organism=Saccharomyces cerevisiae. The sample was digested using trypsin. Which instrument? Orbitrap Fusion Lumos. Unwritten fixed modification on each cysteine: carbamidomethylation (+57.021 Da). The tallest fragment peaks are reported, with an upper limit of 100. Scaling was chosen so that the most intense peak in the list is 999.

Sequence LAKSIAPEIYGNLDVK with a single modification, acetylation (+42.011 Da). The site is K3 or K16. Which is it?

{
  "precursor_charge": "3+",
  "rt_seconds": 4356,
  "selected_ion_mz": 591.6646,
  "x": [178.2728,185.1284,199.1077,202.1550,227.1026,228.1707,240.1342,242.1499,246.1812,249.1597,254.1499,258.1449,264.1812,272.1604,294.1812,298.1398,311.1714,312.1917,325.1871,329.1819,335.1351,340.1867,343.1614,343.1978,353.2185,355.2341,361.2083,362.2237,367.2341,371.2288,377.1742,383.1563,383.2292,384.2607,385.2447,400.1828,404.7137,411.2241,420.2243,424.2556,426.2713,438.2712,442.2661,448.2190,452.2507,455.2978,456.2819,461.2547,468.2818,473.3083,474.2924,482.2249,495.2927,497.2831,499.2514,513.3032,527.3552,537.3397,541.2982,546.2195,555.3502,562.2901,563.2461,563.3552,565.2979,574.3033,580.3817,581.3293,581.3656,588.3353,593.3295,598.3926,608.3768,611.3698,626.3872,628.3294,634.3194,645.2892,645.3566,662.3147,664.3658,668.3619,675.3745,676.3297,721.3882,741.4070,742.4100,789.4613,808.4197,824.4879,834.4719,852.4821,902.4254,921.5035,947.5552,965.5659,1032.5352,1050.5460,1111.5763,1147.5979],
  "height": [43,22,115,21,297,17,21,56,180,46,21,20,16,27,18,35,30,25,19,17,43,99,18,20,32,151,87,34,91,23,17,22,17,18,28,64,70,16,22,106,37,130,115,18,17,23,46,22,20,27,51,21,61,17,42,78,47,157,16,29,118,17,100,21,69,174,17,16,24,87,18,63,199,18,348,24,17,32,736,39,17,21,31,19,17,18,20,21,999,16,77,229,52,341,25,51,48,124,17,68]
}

Putting the modification on K3 matches b6+ at 626.3872, y6+ at 645.3566 and y7+ at 808.4197; putting it on K16 does not. K3 bears the modification, and the peptide is LAK[Acetyl]SIAPEIYGNLDVK.

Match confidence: 0.85
Labelled peaks: {"808.4197": "y7+", "645.3566": "y6+", "626.3872": "b6+", "921.5035": "y8+", "227.1026": "int PE", "852.4821": "b8+", "608.3768": "b6-H2O+", "246.1812": "y2+", "574.3033": "y10++", "537.3397": "b5-H2O+", "355.2341": "b3+", "1050.5460": "y9+", "555.3502": "b5+", "199.1077": "int PE-CO", "442.2661": "b4+", "424.2556": "b4-H2O+", "340.1867": "int PEI", "361.2083": "y3+", "588.3353": "y5+", "834.4719": "b8-H2O+", "404.7137": "y7++", "565.2979": "y10-H2O++", "1147.5979": "y10+", "400.1828": "int GNLD", "598.3926": "a6+", "242.1499": "int AK[Acetyl]", "965.5659": "b9+", "474.2924": "y4+", "1032.5352": "y9-H2O+", "527.3552": "a5+", "456.2819": "y4-H2O+", "335.1351": "int YGN", "298.1398": "int APE", "362.2237": "b7++", "353.2185": "b7-H2O++", "311.1714": "int AK[Acetyl]S-H2O", "272.1604": "int SIA", "947.5552": "b9-H2O+", "628.3294": "y6-NH3+", "371.2288": "int K[Acetyl]SI", "461.2547": "y8++", "185.1284": "b2+", "240.1342": "int K[Acetyl]S-H2O", "254.1499": "int SIA-H2O", "258.1449": "int K[Acetyl]S", "343.1978": "y3-H2O+", "593.3295": "b11++", "448.2190": "int IYGN", "343.1614": "int NLD", "452.2507": "y8-H2O++", "329.1819": "int AK[Acetyl]S", "228.1707": "y2-H2O+", "824.4879": "a8+", "411.2241": "int IAPE"}